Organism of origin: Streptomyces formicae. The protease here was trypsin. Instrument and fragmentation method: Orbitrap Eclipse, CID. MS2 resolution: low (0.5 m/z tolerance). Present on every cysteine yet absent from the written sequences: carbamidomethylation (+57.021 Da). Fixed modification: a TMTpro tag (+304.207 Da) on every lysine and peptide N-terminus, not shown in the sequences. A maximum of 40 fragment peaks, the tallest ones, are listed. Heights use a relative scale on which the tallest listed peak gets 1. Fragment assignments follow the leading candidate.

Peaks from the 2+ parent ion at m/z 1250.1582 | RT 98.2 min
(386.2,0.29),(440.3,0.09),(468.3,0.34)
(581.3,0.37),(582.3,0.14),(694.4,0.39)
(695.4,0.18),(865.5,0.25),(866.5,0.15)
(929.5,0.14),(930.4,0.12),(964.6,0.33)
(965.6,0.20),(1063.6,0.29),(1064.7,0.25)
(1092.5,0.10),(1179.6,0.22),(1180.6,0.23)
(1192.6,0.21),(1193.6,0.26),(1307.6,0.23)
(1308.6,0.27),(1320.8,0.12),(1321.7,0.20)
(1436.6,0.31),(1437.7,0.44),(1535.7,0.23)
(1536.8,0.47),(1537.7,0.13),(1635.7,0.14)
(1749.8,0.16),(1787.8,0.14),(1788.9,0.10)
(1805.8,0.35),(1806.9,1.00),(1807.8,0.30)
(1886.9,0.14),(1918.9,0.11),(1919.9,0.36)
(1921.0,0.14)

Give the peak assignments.
386.2 (y4) | 929.5 (y9) | 1092.5 (y10) | 1179.6 (y11) | 1307.6 (y12) | 1436.6 (y13) | 1535.7 (y14) | 1805.8 (y17) | 1918.9 (y18) | 468.3 (b1) | 581.3 (b2) | 694.4 (b3) | 865.5 (b5) | 964.6 (b6) | 1063.6 (b7) | 1192.6 (b8) | 1320.8 (b9) | 1787.8 (y17-H2O) | 440.3 (a1) | 582.3 (b2+i) | 695.4 (b3+i) | 866.5 (b5+i) | 965.6 (b6+i) | 1064.7 (b7+i) | 1788.9 (y17-H2O+i)

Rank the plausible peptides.
YLIGNVVEQSYSEVLDGGPR
P(correct): 0.99

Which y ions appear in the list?
y4, y9, y10, y11, y12, y13, y14, y17 and y18.

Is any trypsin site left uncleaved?
None were missed.